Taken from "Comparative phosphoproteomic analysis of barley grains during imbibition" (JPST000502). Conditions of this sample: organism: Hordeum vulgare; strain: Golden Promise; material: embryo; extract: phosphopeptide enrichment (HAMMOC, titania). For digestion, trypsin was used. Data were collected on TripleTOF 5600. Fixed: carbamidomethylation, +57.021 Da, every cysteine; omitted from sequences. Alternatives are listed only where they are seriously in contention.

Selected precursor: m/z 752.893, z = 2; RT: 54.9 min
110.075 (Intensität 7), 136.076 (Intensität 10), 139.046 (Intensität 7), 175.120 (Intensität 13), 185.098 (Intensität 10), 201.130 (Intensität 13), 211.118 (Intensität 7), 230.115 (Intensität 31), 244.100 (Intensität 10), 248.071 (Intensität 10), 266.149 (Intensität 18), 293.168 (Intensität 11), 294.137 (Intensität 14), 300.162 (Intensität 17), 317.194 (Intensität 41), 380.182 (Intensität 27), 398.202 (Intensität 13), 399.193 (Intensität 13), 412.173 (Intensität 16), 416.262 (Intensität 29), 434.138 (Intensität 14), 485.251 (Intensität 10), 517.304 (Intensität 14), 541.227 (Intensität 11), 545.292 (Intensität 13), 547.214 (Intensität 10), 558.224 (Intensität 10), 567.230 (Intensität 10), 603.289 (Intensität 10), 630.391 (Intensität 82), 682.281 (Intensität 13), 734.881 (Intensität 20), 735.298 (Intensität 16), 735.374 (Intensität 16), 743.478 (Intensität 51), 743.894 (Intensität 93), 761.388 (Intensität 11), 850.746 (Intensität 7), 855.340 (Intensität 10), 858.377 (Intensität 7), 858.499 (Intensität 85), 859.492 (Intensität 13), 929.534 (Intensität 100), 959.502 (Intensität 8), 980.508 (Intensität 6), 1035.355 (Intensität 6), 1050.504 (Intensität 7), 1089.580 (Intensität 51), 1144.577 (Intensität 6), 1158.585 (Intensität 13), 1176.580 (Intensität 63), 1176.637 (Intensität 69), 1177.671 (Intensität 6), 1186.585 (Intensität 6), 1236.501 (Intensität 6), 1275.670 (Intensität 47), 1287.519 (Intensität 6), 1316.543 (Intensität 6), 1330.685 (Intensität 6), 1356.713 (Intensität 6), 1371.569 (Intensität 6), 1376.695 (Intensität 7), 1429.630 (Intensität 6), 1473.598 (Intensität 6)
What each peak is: 175.120 y1 | 317.194 y3 | 416.262 y4 | 517.304 y5 | 630.391 y6 | 743.478 y7 | 858.499 y8 | 929.534 y9 | 1089.580 y10 | 545.292 y10^2 | 1275.670 y12 | 1376.695 y13 | 230.115 b2 | 1330.685 b13 | 300.162 y3-NH3 | 1158.585 y11-H2O | 398.202 b4-H2O | 399.193 b4-NH3 | 558.224 b5-H2O | 858.377 b8-NH3 | 743.894 precursor-H2O^2 | 248.071 int SC | 434.138 int SCAD
Proposed peptide: QTVSCADILTVAAR
Match confidence: 99%
Chemical formula: C62H109N19O22S; Explained intensity: 59%; Backbone bonds with an ion: 11 of 13; Precursor neutral mass: 1503.771 Da